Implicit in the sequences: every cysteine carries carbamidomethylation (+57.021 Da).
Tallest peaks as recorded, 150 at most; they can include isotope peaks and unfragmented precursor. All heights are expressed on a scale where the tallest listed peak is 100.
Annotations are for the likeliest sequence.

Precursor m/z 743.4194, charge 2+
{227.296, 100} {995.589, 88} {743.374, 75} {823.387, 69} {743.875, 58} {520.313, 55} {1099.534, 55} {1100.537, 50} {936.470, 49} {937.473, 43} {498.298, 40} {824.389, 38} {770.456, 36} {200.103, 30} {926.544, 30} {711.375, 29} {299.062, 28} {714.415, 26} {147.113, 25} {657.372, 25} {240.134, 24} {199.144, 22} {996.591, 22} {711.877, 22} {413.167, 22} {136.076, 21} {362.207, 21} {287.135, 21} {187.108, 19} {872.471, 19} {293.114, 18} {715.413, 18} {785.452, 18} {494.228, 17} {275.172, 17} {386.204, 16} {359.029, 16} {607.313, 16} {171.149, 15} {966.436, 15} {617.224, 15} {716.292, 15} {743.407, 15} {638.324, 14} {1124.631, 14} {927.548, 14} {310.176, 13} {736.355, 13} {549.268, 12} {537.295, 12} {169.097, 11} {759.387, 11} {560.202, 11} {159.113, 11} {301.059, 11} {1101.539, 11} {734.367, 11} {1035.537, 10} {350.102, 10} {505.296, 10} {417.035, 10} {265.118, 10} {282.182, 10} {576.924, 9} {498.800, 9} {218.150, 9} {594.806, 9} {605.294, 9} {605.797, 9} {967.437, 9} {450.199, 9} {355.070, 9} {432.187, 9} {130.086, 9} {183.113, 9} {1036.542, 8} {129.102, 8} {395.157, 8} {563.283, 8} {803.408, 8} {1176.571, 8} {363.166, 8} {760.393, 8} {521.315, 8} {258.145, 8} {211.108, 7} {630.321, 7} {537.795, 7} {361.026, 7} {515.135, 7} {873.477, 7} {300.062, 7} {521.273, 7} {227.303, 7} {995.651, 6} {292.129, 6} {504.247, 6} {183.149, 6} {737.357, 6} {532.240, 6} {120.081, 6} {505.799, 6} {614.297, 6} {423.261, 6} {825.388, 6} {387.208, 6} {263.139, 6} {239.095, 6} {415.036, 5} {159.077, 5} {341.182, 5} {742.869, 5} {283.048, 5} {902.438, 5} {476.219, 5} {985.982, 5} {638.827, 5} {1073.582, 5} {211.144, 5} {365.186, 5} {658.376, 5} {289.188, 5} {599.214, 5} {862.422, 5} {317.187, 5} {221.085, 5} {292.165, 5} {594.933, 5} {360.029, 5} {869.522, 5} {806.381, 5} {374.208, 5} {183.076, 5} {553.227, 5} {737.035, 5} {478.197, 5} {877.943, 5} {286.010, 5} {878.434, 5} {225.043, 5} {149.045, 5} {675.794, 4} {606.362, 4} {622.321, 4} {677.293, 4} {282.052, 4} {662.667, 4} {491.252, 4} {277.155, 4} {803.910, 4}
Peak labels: 147.113 [y1 +K], 714.415 [y7], 785.452 [y8 +A], 995.589 [y10 +PL], 498.298 [y10++], 1124.631 [y11 +E], 199.144 [b2 +VV], 362.207 [b3 +Y], 491.252 [b4 +E], 129.102 [y1-H2O], 130.086 [y1-NH3], 171.149 [a2], 136.076 [imm. Y], 498.800 [y10++ 13C], 715.413 [y7 13C], 996.591 [y10 13C]
Best match: VVYEPLAPVQGVSK
Chance of being right: 90%
Modified residues: none
Mass error: +0.2 ppm
Bond coverage: 6 of 13
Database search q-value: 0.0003
Protein: Protein sidekick-1 (SDK1, Q7Z5N4)
Protein positions: 1837-1850
Order not fixed by the main ion series: P5-L6, P8-S13

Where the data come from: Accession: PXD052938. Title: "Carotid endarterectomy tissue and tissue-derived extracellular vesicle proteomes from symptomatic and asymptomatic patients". Sample from Homo sapiens. Tissue was pulverised and extracted in RIPA buffer. EVs were isolated by collagenase digestion, size exclusion chromatography and density gradient ultracentrifugation. Digestion used the PreOmics iST kit (Lys-C/trypsin). Label-free LC-MS/MS was run on an Orbitrap Exploris 480. Protease used: trypsin. Acquisition details: instrument Orbitrap Exploris 480, fragmentation HCD.